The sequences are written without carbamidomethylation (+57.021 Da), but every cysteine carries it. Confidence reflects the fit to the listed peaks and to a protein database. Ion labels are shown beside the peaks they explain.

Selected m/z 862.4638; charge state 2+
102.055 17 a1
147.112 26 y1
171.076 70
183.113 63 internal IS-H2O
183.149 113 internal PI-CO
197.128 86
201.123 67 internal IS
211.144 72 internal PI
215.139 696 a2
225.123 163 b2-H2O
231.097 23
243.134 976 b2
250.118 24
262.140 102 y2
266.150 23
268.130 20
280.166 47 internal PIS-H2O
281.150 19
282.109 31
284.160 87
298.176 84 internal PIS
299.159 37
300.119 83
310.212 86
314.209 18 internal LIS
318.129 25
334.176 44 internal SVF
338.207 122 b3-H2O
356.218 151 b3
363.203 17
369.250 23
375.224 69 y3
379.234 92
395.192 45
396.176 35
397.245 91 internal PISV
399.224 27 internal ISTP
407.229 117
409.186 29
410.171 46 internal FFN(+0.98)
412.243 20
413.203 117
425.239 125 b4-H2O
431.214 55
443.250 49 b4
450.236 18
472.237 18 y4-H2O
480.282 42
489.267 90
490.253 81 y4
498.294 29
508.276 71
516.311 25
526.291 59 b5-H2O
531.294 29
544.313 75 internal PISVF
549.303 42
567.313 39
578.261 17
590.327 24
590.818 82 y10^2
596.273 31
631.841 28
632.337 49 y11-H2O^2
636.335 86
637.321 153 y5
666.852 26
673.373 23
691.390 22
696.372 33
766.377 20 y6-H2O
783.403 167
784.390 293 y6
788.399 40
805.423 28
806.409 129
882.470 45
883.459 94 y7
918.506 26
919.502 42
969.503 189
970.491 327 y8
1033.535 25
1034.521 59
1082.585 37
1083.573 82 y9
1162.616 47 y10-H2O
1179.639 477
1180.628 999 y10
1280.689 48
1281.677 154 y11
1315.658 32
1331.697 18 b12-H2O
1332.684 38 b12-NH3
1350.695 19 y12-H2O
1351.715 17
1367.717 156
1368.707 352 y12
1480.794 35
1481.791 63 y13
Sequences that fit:
#1 ELISTPISVFFN(+0.98)IDK (95%)
PTMs: deamidation on N12 | Monoisotopic mass: 1722.9080 Da | Error: +2.9 ppm | Backbone bonds with an ion: 13 of 14 | Residues whose order the peaks leave open: E1-L2

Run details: The sample comes from Prevotella intermedia ATCC 25611 = DSM 20706. Cells lysed and fractionated; SDS-PAGE into 12 gel segments, in-gel trypsin digestion; Dionex UHPLC with Orbitrap Fusion Lumos, FAIMS, HCD/CID/ETD/EThcD. The proteins were cleaved with trypsin. What were the spectra measured on? Orbitrap Fusion Lumos.